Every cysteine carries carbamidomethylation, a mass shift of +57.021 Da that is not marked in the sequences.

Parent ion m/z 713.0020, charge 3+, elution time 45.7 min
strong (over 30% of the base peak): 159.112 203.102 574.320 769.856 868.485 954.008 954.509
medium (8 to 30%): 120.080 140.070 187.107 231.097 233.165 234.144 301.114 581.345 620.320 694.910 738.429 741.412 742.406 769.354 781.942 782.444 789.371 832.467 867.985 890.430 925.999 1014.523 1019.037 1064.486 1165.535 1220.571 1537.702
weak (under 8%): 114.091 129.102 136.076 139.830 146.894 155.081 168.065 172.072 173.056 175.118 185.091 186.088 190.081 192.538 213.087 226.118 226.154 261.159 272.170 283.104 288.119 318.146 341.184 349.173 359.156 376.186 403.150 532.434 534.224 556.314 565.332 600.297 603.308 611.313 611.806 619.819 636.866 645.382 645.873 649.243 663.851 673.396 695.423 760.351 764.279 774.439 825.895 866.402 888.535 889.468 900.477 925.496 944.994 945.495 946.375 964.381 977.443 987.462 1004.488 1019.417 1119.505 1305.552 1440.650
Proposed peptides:
1. SVDGQLPGYTDDDTVPKDSK, 99%
Theoretical neutral mass: 2135.9859 Da; Mass error: -0.8 ppm; Matched intensity: 30%; Protein's organism: Toxoplasma gondii; Order not fixed by the main ion series: S1-V2, D3-G4, G8-Y9, P16-K17, S19-K20
Fragment ions: 129.102 is y1-H2O, 136.076 is immonium Y, 159.112 is a2, 187.107 is b2, 234.144 is y2, 301.114 is int. DGQ, 318.146 is int. PGY, 341.184 is int. PKD, 349.173 is y3, 359.156 is b4, 556.314 is y5-H2O, 574.320 is y5, 600.297 is b6, 649.243 is int. PGYTDD, 673.396 is y6, 760.351 is y14-H2O++, 769.354 is y14++, 769.856 is y14++ isotope, 774.439 is y7, 825.895 is y15++, 889.468 is y8, 987.462 is y9-NH3, 1004.488 is y9, 1119.505 is y10, 1220.571 is y11, 1440.650 is y13, 1537.702 is y14

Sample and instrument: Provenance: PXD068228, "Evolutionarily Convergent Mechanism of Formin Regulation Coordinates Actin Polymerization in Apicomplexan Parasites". Derived from Toxoplasma gondii ME49. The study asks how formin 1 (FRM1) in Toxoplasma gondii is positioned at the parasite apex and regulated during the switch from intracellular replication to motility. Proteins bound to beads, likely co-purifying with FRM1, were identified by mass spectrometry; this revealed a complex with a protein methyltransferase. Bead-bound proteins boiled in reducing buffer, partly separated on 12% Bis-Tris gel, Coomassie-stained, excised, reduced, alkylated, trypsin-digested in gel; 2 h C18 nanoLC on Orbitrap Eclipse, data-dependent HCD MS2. Conditions of this sample: strain: ME49; extract: in-gel tryptic digest. Proteins were digested with trypsin. The spectra were recorded on Orbitrap Eclipse.